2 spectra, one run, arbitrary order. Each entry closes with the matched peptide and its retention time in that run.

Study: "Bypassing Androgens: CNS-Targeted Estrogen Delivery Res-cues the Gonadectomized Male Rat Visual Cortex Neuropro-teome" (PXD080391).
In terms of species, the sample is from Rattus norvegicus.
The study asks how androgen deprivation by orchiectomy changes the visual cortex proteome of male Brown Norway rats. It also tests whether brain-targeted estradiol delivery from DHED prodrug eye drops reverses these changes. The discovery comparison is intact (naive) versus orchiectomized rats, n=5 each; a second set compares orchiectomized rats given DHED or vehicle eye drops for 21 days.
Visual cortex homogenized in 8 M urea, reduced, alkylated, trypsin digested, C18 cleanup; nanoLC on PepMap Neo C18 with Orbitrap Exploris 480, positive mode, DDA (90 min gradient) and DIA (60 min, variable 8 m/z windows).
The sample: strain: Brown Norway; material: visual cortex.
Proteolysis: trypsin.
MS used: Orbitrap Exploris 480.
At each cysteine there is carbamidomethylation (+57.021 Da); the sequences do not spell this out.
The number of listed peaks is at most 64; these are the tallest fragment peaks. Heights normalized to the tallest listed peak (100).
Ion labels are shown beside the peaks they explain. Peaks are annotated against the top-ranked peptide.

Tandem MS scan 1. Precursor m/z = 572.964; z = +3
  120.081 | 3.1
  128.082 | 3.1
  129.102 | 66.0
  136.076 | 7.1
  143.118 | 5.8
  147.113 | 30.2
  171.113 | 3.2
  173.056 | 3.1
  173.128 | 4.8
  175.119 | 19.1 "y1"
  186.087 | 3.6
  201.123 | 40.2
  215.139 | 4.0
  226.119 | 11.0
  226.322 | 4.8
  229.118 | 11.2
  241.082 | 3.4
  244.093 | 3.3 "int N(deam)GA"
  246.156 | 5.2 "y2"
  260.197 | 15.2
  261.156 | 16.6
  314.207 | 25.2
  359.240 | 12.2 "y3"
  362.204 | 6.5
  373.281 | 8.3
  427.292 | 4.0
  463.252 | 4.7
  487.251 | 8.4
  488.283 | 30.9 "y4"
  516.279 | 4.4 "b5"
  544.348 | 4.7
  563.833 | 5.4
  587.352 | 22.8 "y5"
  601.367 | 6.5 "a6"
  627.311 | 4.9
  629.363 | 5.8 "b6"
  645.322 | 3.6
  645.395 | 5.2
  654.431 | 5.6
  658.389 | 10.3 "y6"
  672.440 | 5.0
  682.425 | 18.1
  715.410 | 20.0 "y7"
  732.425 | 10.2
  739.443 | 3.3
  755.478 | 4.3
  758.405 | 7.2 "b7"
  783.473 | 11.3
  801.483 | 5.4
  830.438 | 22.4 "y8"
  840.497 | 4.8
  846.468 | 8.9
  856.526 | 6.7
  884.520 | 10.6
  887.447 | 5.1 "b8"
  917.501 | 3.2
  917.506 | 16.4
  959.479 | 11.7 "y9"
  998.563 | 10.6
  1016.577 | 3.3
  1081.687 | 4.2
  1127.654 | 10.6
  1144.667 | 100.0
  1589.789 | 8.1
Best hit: KGKSDIEEN(deam)GAVEIAR (99%)
tR = 32.8 min

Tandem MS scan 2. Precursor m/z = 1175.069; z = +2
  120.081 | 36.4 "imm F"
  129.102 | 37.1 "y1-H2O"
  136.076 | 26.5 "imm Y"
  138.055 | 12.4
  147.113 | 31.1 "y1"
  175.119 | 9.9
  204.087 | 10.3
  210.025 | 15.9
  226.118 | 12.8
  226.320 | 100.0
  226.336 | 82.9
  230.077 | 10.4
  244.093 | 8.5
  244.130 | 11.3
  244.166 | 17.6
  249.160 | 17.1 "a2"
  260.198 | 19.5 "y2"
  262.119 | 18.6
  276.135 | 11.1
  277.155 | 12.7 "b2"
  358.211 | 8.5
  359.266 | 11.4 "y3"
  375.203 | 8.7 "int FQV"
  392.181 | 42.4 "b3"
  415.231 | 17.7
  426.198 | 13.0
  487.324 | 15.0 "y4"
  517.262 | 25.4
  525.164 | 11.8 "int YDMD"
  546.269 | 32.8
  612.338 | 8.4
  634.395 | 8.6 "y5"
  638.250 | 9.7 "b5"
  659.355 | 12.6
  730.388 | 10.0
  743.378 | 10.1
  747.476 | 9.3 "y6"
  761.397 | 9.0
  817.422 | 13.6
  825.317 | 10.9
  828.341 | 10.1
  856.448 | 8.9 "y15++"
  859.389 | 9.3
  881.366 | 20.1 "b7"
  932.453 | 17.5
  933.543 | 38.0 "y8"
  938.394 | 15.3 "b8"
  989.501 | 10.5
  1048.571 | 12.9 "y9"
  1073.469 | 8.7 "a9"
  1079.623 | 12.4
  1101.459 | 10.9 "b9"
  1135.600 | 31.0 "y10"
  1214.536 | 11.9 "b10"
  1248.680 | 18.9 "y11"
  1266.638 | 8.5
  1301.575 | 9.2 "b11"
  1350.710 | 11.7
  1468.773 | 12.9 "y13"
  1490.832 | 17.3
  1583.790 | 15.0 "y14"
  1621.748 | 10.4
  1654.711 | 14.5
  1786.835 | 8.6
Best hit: IYDMDKDGYISN(deam)GELFQVLK (99%)
tR = 85.5 min